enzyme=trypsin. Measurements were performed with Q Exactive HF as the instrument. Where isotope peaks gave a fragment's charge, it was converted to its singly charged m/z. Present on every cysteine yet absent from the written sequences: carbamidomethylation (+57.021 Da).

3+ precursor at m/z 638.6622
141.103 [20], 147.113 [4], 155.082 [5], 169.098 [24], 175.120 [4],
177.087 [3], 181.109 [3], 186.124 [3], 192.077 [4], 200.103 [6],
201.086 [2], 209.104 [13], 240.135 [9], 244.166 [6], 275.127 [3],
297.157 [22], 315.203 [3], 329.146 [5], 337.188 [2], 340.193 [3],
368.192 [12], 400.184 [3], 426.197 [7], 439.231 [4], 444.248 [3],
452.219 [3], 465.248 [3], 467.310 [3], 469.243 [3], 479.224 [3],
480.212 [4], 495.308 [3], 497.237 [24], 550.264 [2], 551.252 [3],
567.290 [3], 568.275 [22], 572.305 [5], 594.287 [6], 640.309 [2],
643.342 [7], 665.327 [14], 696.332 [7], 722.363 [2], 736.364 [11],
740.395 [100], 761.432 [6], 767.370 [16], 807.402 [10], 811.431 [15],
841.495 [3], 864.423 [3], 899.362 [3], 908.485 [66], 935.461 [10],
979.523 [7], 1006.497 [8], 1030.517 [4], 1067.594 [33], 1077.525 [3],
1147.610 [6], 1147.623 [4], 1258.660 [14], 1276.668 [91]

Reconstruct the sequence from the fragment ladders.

With m/z 638.6622 and charge 3+, the precursor has a neutral mass of 1912.965 Da.

y ladder (C-terminus first), start = water + proton (19.018):
y1 147.113: +128.095 = K
y2 244.166: +97.053 = P
y3 315.203: +71.037 = A
y4 444.248: +129.045 = E
y5 572.305: +128.057 = Q
y6 643.342: +71.037 = A
y7 740.395: +97.053 = P
y8 811.431: +71.036 = A
y9 908.485: +97.054 = P
y10 979.523: +71.038 = A
y12 1147.610: +168.087 = a gap, perhaps A + P
From the end of the y ladder to the whole peptide (MH+): 766.36 = an unresolved gap

Series: b; read from: N-terminus; start: a proton (1.007):
b 200.103: +199.096 = a gap, perhaps A + Q
b 297.157: +97.054 = P
b 368.192: +71.035 = A
b 567.290: +199.098 = a gap, perhaps A + Q
b 696.332: +129.042 = E
b 767.370: +71.038 = A
b 864.423: +97.053 = P
b 935.461: +71.038 = A
b 1006.497: +71.036 = A

From these steps alone: <gap 199.096>PA<gap 199.098>EAPAAPAPAQEAPK.

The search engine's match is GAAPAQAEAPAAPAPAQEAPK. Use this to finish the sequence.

199.096 = GAA (calculated 199.096)
199.098 = QA (calculated 199.096)
Whole peptide: calculated 1912.964 Da, measured 1912.965.

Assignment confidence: 99%
Matched peaks: {"147.113": "y1", "244.166": "y2", "315.203": "y3", "444.248": "y4", "572.305": "y5", "643.342": "y6", "740.395": "y7", "811.431": "y8", "908.485": "y9", "979.523": "y10", "1147.610": "y12", "200.103": "b3", "297.157": "b4", "368.192": "b5", "567.290": "b7", "696.332": "b8", "767.370": "b9", "864.423": "b10", "935.461": "b11", "1006.497": "b12", "479.224": "b6-NH3", "550.264": "b7-NH3", "141.103": "internal AP-CO", "169.098": "internal AP", "201.086": "internal AE", "240.135": "internal AAP", "329.146": "internal QAE", "337.188": "internal PAAP", "400.184": "internal AQAE", "426.197": "internal PAQE", "465.248": "internal PAPAQ", "497.237": "internal PAQAE", "568.275": "internal PAQAEA", "594.287": "internal PAPAQE"}